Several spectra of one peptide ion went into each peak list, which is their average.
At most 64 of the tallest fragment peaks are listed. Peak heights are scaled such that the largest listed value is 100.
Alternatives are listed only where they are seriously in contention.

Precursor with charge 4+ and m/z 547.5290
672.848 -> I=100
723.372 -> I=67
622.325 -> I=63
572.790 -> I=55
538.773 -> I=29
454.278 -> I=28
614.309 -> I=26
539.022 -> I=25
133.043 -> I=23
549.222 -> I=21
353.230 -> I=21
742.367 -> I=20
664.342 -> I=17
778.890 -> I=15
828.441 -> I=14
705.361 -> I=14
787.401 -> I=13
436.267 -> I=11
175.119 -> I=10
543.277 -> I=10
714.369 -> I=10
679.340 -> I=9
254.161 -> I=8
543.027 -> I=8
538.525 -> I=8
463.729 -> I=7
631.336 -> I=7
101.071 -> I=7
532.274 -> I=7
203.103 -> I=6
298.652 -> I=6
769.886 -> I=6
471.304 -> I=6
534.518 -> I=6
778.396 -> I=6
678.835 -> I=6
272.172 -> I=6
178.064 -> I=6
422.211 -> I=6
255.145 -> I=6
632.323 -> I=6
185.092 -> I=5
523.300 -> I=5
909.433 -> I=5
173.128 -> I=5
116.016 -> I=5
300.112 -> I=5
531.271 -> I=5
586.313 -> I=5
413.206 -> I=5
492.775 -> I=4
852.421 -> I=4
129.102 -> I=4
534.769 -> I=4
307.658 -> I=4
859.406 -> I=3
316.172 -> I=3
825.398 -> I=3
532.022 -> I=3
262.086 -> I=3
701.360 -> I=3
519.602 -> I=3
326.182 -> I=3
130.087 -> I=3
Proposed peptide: RPVTC[+57.0215]QTTVC[+57.0215]RPVTC[+57.0215]VPR (99%)
Monoisotopic mass: 2186.0871 Da | Cleavages seen: 14 of 17
Explained peaks: 101.071 = imm. Q | 133.043 = imm. C(cam) | 175.119 = y1 | 185.092 = internal-TT-H2O | 203.103 = internal-TT | 254.161 = b2 | 255.145 = y2-NH3 | 262.086 = internal-TC[+57.0215] | 272.172 = y2 | 298.652 = b5-H2O^2 | 307.658 = b5^2 | 353.230 = b3 | 413.206 = b7-H2O^2 | 422.211 = b7^2 | 436.267 = b4-H2O | 454.278 = b4 | 463.729 = b8-H2O^2 | 492.775 = y8^2 | 531.271 = y4 | 543.027 = p-H2O^4 | 543.277 = p-NH3^4 | 572.790 = y9^2 | 586.313 = a5 | 614.309 = b5 | 622.325 = y10^2 | 632.323 = y5 | 672.848 = y11^2 | 714.369 = a6 | 723.372 = y12^2 | 742.367 = b6 | 769.886 = b13-NH3^2 | 778.396 = b13^2 | 778.890 = y13-NH3^2 | 787.401 = y13^2 | 825.398 = b7-H2O | 828.441 = y7 | 909.433 = y15-NH3^2

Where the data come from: The sample is from Homo sapiens. Which fragmentation method? HCD.